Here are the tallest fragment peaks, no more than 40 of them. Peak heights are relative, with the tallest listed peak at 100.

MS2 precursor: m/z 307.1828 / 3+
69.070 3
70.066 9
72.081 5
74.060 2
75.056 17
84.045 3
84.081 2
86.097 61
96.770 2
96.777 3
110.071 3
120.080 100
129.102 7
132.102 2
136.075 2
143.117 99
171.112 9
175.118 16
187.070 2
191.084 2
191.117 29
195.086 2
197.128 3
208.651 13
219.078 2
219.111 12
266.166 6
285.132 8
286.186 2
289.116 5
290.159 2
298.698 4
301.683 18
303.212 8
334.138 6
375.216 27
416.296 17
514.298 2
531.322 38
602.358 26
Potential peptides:
- GIFADLKR, 99%
Mods: none; Monoisotopic mass: 918.5287 Da; Precursor mass error: -2.3 ppm; Bonds covered: 6 of 7; Measured neutral mass: 918.527 Da; Specificity: one end was not made by the enzyme; Residues the ladder does not order: G1-I2
Peak assignments:
175.118: y1
303.212: y2
416.296: y3
208.651: y3^2
531.322: y4
266.166: y4^2
602.358: y5
301.683: y5^2
375.216: y6^2
171.112: b2
286.186: y2-NH3
514.298: y4-NH3
143.117: a2
187.070: int. AD
191.117: int. FA-CO
219.111: int. FA
334.138: int. FAD
84.081: imm. K-NH3
86.097: imm. L/I
120.080: imm. F

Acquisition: The sample: organism: Synechococcus; treatment: cyanophage infection. Proteins were cut into peptides with trypsin. Which instrument and fragmentation? Q Exactive and HCD.